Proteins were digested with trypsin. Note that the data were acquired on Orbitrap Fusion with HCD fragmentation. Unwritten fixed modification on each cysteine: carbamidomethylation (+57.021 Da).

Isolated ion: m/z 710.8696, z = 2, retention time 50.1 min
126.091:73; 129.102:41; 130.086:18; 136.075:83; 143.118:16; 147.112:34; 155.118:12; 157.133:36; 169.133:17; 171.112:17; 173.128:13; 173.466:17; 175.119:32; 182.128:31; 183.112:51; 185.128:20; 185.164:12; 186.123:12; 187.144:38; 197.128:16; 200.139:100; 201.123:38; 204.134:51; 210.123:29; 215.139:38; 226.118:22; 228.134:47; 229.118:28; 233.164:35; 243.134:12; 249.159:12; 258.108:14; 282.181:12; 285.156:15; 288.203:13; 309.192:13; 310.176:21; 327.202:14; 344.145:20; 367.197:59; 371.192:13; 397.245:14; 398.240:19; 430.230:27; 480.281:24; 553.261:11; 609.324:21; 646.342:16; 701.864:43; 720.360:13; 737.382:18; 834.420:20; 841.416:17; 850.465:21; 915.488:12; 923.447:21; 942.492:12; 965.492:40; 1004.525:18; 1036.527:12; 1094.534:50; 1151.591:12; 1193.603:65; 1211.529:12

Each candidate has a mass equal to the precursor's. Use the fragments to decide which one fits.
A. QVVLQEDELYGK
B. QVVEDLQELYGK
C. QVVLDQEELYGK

Candidate B. Compare the matched b and y ions: 9 for A, 12 for B and 9 for C.

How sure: 0.99
Peak labels: 129.10 -> y1-18, 130.09 -> y1-17, 136.08 -> immonium Y, 147.11 -> y1, 186.12 -> y2-18, 200.14 -> a2, 201.12 -> int. VE-28, 204.13 -> y2, 210.12 -> b2-18, 215.14 -> int. EL-28, 228.13 -> b2, 229.12 -> int. VE, 243.13 -> int. EL, 258.11 -> int. QE, 309.19 -> b3-18, 310.18 -> b3-17, 327.20 -> b3, 344.15 -> int. VED, 367.20 -> y3, 371.19 -> int. LQE, 480.28 -> y4, 553.26 -> b5-18, 609.32 -> y5, 701.86 -> prec-18^2, 720.36 -> y6-17, 737.38 -> y6, 850.47 -> y7, 923.45 -> b8-18, 965.49 -> y8, 1036.53 -> b9-18, 1094.53 -> y9, 1193.60 -> y10